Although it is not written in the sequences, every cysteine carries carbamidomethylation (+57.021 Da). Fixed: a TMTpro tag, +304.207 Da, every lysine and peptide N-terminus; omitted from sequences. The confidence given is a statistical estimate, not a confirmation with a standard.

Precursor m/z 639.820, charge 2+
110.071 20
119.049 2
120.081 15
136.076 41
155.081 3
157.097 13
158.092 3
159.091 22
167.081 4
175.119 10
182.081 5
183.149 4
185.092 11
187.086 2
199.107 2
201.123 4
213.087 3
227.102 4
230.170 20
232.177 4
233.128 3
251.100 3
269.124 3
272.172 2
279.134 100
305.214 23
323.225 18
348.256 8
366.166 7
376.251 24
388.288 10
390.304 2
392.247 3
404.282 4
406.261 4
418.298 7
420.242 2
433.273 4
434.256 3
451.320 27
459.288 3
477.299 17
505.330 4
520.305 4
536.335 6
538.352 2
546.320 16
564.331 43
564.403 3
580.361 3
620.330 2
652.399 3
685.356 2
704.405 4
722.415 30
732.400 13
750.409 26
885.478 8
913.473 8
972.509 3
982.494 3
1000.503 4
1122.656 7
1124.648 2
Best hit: ATSWYSPY
Assignment confidence: near certain
Calculated monoisotopic mass: 1277.6253 Da
Bond coverage: 7 of 7
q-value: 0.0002
Marked peaks:
110.071 20 n/a
119.049 2 n/a
120.081 15 n/a
136.076 41 Y immonium
155.081 3 n/a
157.097 13 internal SP-CO
158.092 3 n/a
159.091 22 W immonium
167.081 4 internal SP-H2O
175.119 10 n/a
182.081 5 y1
183.149 4 n/a
185.092 11 internal SP
187.086 2 n/a
199.107 2 n/a
201.123 4 n/a
213.087 3 n/a
227.102 4 n/a
230.170 20 n/a
232.177 4 n/a
233.128 3 n/a
251.100 3 n/a
269.124 3 n/a
272.172 2 n/a
279.134 100 y2
305.214 23 tag ion
323.225 18 n/a
348.256 8 a1
366.166 7 y3
376.251 24 b1
388.288 10 n/a
390.304 2 n/a
392.247 3 n/a
404.282 4 n/a
406.261 4 n/a
418.298 7 n/a
420.242 2 n/a
433.273 4 n/a
434.256 3 n/a
451.320 27 n/a
459.288 3 b2-H2O
477.299 17 b2
505.330 4 n/a
520.305 4 n/a
536.335 6 a3
538.352 2 n/a
546.320 16 b3-H2O
564.331 43 b3
564.403 3 n/a
580.361 3 n/a
620.330 2 n/a
652.399 3 n/a
685.356 2 n/a
704.405 4 n/a
722.415 30 a4
732.400 13 b4-H2O
750.409 26 b4
885.478 8 a5
913.473 8 b5
972.509 3 a6
982.494 3 b6-H2O
1000.503 4 b6
1122.656 7 n/a
1124.648 2 n/a

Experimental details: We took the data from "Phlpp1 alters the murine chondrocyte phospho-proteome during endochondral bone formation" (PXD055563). Species: Mus musculus. Peptides were generated by digestion with trypsin. MS instrument: Orbitrap Fusion Lumos.